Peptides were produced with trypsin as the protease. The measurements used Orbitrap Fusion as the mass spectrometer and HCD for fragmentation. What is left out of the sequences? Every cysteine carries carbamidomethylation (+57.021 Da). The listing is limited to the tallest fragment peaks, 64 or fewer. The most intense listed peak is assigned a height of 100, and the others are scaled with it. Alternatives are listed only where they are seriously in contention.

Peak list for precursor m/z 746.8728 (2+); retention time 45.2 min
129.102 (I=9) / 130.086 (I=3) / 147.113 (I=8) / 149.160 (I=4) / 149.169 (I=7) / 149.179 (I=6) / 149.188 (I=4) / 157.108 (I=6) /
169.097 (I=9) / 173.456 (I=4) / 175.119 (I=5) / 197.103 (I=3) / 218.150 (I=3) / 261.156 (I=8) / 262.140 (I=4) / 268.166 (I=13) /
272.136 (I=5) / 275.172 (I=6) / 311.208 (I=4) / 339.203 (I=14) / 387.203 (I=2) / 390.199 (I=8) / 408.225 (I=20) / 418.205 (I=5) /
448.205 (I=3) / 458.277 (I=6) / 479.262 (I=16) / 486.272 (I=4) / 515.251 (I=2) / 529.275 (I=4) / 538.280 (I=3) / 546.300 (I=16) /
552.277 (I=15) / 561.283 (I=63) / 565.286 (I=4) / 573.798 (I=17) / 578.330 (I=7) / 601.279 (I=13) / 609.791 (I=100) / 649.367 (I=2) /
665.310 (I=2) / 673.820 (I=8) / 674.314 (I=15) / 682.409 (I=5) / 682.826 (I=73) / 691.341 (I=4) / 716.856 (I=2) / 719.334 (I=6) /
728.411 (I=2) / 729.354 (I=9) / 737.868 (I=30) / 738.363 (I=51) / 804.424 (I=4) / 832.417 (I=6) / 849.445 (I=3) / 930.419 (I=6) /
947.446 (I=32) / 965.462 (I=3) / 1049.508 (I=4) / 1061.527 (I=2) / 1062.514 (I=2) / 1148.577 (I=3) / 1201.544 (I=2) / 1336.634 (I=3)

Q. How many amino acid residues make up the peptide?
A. It contains 14 residues.

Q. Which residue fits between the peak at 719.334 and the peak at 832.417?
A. The two peaks differ by 113.083; this matches leucine or isoleucine (L/I), residue mass 113.084.

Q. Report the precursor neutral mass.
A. 1491.731 Da, calculated as (m/z − 1.00728) × 2.

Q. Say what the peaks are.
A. 129.102 -> y1-H2O, 130.086 -> y1-NH3, 147.113 -> y1, 197.103 -> b2-NH3, 218.150 -> y2, 272.136 -> int. DR, 275.172 -> y3, 390.199 -> y4, 529.275 -> y5-NH3, 546.300 -> y5, 552.277 -> b10^2, 601.279 -> b11-NH3^2, 609.791 -> b11^2, 665.310 -> b13-NH3^2, 673.820 -> b13^2, 691.341 -> a7, 719.334 -> b7, 737.868 -> precursor-H2O^2, 738.363 -> precursor-NH3^2, 804.424 -> a8, 832.417 -> b8, 930.419 -> b9-NH3, 947.446 -> b9, 1049.508 -> y10, 1148.577 -> y11, 1201.544 -> b11-NH3, 1336.634 -> y13

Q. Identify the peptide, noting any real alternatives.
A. RGMVSGMIDRN[+0.9840]GAK, probability 99%

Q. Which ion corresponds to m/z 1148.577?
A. m/z 1148.577 = y11; the last 11 residues (VSGMIDRNGAK), charge 1+.

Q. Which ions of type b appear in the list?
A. b7, b8, b9, b10, b11 and b13.

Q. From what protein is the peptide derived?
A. Elongation factor G (fusA, Q8R602), residues 628 to 641.